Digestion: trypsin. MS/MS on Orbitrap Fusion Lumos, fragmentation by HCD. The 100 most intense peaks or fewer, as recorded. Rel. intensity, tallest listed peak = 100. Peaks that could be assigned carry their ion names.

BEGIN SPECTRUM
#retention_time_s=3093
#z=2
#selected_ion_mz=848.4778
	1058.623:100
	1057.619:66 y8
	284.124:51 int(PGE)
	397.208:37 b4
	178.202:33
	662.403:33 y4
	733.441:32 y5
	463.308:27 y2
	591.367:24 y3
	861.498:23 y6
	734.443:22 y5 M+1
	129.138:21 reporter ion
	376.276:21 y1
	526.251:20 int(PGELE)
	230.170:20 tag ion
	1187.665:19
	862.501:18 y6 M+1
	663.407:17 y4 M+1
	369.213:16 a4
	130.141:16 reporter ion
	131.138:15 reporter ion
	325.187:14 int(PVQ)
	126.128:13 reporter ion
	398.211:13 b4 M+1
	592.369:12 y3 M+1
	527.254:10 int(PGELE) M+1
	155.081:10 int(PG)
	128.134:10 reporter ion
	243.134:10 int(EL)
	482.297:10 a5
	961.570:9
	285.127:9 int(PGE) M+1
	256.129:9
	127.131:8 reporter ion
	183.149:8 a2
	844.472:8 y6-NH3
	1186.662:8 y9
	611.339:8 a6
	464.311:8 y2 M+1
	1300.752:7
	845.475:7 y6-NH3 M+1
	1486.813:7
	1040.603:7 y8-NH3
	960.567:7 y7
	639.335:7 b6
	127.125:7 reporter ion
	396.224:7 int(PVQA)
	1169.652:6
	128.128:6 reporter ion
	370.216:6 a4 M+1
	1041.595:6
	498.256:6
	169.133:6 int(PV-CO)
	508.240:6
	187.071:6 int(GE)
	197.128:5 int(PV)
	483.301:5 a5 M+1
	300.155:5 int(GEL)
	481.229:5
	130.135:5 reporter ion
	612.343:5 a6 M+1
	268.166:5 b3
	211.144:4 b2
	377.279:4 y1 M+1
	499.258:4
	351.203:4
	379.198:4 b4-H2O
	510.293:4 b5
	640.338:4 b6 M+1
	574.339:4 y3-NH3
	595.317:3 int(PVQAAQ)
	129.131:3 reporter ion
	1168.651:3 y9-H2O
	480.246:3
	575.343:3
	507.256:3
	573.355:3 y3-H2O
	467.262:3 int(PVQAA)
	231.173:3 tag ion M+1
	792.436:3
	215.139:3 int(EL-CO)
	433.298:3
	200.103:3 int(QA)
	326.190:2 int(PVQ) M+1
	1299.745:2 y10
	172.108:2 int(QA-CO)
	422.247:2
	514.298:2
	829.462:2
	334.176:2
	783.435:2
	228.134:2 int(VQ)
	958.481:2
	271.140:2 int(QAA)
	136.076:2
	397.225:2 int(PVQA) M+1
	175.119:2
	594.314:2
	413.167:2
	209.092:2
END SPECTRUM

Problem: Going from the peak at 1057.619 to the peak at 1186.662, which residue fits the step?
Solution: The gap comes to 129.043. The residue that fits is glutamate (E), residue mass 129.043.

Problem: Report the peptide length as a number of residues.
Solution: Length: 14 residues.

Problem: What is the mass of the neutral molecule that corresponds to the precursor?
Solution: (m/z − 1.00728) × 2 = 1694.941 Da.

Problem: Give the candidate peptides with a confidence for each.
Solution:
1) LPGELEPVQAAQSK[TMT6plex] - near certain, 99%

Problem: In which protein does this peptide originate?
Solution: Eukaryotic translation initiation factor 3 subunit G (Eif3g, Q9Z1D1), residues 196 to 209.